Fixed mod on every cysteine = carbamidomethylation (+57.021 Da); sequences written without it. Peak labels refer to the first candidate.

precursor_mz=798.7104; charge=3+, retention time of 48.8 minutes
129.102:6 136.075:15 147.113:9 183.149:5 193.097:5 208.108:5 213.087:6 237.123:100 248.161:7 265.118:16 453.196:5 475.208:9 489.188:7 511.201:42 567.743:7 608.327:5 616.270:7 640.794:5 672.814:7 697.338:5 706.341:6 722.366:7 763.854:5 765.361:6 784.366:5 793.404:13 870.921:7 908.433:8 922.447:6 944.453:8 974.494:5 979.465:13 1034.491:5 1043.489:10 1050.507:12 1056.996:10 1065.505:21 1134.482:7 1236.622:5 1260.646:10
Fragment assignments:
ion	m/z
y1	147.113
y2	248.161
y6	608.327
y7	722.366
y8	793.404
y9	908.433
y10	979.465
y11	1050.507
y13	1260.646
y15++	763.854
y17++	870.921
y18++	944.453
y21++	1065.505
b2	265.118
b10	1134.482
y1-H2O	129.102
y21-NH3++	1056.996
a2	237.123
Y immonium	136.075
Best hit: TYGGQFTIDLPLAADANTGTTTK and a calcium ion in place of two protons (+37.947 Da), position not fixed by the fragments (prob. 90%)

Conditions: Organism(s): Prevotella intermedia ATCC 25611 = DSM 20706. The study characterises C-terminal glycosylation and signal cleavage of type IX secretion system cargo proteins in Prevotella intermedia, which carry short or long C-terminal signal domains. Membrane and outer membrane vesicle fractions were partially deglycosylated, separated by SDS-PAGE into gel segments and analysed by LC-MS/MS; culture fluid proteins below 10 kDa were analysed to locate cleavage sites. Experimental condition: strain: ATCC 25611; medium: brain-heart infusion and tryptic soy broth with hemin, vitamin K and cysteine; time: 24 h growth. The enzyme used for digestion was trypsin. Mass spectrometer: Orbitrap Fusion Lumos.